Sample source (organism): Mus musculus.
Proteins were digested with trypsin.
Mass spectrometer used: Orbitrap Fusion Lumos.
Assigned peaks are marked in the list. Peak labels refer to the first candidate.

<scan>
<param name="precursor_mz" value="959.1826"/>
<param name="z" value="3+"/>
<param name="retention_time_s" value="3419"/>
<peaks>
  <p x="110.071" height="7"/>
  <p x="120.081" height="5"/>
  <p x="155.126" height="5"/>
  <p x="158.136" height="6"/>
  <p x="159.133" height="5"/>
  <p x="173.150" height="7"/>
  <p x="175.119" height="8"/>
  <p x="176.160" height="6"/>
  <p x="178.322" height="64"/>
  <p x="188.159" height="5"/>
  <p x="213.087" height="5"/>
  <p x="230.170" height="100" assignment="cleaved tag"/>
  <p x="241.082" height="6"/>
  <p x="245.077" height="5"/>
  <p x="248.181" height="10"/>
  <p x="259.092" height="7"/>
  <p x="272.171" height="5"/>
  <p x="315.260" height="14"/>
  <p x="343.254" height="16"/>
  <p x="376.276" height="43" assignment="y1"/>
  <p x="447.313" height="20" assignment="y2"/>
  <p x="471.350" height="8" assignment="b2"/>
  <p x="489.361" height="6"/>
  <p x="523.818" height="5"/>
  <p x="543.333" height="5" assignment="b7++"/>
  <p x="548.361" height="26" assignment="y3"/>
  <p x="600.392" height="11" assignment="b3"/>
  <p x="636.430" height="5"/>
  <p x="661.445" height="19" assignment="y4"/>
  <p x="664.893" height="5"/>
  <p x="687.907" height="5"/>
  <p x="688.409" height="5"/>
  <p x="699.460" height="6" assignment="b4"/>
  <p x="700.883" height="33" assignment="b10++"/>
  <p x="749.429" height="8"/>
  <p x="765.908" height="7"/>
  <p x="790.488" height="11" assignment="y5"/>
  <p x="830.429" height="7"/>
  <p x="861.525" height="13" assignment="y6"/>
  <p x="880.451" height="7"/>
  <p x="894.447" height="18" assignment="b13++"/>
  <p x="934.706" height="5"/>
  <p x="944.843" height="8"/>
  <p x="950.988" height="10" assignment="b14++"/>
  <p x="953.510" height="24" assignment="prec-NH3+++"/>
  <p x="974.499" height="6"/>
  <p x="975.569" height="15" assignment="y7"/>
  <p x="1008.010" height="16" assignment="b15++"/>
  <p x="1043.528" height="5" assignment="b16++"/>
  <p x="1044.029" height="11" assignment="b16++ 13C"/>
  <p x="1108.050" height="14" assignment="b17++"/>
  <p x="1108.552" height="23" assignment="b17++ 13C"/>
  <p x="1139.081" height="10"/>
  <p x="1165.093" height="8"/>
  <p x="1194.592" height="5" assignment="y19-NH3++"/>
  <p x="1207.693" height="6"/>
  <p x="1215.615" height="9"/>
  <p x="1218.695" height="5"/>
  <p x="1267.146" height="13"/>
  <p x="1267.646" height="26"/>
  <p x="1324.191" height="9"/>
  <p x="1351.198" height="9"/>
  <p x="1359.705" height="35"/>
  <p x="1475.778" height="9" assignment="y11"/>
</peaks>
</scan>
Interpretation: IK(tmt)EVTERAEDEEEINAELTAK(tmt), 99%
Molecular formula: C117[13C]8H209N29[15N]2O45
Monoisotopic mass: 2874.5228 Da
Precursor error: +1.1 ppm
Intensity explained: 53%
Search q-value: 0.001
Neutral mass: 2874.526 Da